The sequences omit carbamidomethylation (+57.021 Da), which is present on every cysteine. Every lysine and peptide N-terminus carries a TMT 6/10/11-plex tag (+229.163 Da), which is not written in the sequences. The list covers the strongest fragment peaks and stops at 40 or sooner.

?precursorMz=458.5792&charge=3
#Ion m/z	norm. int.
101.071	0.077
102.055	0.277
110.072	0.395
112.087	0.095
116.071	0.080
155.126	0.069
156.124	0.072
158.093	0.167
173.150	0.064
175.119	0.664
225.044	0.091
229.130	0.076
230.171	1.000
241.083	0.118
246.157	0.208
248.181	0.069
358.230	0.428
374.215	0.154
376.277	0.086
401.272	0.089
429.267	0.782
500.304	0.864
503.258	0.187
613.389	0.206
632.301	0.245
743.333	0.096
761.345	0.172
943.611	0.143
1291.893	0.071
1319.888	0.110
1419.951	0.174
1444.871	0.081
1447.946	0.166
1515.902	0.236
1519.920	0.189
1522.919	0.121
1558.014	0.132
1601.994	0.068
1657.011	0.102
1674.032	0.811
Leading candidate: QAALEEEQAR 99%
PTMs: only the fixed ones | Formula: C54[13C]4H97N16[15N]O21 | Calculated mass: 1372.7149 Da | Backbone bonds with an ion: 9 of 9 | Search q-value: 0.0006 | From protein: Phosphatidylinositol-binding clathrin assembly protein (PICALM, Q13492) | Residues: 325-334 | Species: Homo sapiens | Neutral mass: 1372.716 Da
Explained peaks:
175.12: y1 +R
246.16: y2 +A
374.22: y3 +Q
503.26: y4 +E
632.30: y5 +E
761.35: y6 +E
358.23: b1 +Q
429.27: b2 +A
500.30: b3 +A
613.39: b4 +L
158.09: y1-NH3
229.13: y2-NH3
743.33: y6-H2O
401.27: a2
101.07: Imm-Q
102.06: Imm-E
112.09: Imm-R-NH3
230.17: intact tag

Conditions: Taxon: Homo sapiens. Sample conditions: strain: iPSC line with NKX2-1 GFP and SFTPC tdTomato reporters; material: iPSC-derived alveolar epithelial type 2 cells; genotype: doxycycline-inducible KRAS G12D in AAVS1; extract: whole proteome; tmt mix: doxycycline vs vehicle. The digestion used trypsin. Spectrometer: Q Exactive HF-X. Fragments with a clear isotope pattern were recalculated as singly charged ions.